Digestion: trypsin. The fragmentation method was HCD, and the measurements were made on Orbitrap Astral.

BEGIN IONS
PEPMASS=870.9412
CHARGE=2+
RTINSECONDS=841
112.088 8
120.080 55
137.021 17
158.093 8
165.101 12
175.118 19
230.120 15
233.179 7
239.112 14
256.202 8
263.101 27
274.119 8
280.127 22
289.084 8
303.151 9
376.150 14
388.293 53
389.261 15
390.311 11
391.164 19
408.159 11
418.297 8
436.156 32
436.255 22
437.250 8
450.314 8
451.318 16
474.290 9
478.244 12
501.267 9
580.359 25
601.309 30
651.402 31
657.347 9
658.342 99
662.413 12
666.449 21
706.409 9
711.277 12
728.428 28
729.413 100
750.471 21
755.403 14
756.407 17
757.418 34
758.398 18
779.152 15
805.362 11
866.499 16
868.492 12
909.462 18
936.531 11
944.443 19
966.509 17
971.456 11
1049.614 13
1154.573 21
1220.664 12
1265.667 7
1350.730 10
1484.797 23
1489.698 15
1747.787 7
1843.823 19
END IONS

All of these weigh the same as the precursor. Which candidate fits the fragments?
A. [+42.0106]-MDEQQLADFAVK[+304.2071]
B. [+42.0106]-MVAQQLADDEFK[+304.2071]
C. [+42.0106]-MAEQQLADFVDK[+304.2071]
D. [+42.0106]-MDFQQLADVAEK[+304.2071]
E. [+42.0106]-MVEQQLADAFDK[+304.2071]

(D)
Per candidate, the matched b and y ions number 2 for A, 1 for B, 1 for C, 9 for D and 1 for E.

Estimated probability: 99%
Matched peaks: imm. F 120.080; b_2 289.084; a_3 408.159; b_3 436.156; y_1 451.318; y_2 580.359; y_3 651.402; y_4 750.471; b_6 805.362; y_6 936.531; y_7 1049.614